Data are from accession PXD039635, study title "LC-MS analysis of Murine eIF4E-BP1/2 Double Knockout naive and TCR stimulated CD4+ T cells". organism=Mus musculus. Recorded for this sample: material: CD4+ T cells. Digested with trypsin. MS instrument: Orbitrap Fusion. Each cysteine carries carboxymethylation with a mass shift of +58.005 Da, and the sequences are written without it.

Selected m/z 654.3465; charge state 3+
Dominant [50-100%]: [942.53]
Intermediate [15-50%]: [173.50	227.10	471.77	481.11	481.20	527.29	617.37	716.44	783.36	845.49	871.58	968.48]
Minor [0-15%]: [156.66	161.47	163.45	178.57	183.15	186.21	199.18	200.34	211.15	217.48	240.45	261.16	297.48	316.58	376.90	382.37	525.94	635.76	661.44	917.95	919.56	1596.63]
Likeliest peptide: DGIQLSEYLPEVTDLLR
Assignment confidence: very likely, 90%
PTMs: none; Formula: C87H141N21O30; Calculated monoisotopic mass: 1960.0153 Da; Error: +1.2 ppm; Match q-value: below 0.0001; From protein: Nuclear pore complex protein Nup133 (Nup133, Q8R0G9); Residues: 1110-1126; Taxon: Mus musculus; Neutral mass: 1960.018 Da
Peak identities: 617.37 y5, 716.44 y6, 845.49 y7, 942.53 y8, 471.77 y8++, 527.29 b5